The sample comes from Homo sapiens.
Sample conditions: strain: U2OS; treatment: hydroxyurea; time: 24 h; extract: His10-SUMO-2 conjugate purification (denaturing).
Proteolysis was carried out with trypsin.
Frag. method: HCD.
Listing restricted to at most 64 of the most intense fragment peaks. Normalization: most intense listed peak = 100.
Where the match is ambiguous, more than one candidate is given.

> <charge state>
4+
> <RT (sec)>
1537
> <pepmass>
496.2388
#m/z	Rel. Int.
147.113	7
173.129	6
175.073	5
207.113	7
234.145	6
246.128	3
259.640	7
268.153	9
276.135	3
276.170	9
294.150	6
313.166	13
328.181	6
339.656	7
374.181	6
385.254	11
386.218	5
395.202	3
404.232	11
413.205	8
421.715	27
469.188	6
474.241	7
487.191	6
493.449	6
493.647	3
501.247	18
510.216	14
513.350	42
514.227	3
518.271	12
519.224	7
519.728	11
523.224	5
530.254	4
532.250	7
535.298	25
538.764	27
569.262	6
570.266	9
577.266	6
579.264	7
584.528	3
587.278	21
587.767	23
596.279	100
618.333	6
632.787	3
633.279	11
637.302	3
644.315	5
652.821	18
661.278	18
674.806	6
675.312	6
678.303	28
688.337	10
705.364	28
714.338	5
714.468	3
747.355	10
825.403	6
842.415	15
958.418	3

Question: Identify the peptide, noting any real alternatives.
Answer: KFQNC(+57.02)IDSFHSRNNSK - 99%

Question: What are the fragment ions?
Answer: 596.279 -> y10(2+); 705.364 -> y6; 678.303 -> b5; 538.764 -> y9(2+); 421.715 -> y7(2+); 587.767 -> y10-NH3(2+); 587.278 -> y10-H2O(2+); 661.278 -> b5-NH3; 501.247 -> b4-NH3; 652.821 -> y11(2+); 842.415 -> y7; 518.271 -> b4; 404.232 -> b3; 688.337 -> y6-NH3; 276.170 -> b2; 413.205 -> y7-NH3(2+); 147.113 -> y1; 339.656 -> b5(2+); 259.640 -> b4(2+); 825.403 -> y7-NH3; 234.145 -> y2; 618.333 -> y5; 487.191 -> internal-DSFH; 386.218 -> b3-H2O; 530.254 -> y9-NH3(2+); 276.135 -> internal-FQ

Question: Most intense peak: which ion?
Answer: The signal at m/z 596.279 is annotated y10(2+): the last 10 residues (DSFHSRNNSK), charge 2+.

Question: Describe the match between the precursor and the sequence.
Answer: By calculation the m/z is 496.2379, which means an error of +1.8 ppm.

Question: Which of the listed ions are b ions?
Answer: b2, b3, b4 and b5.

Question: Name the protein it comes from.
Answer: Chromodomain-helicase-DNA-binding protein 2 (CHD2, O14647), residues 436 to 451.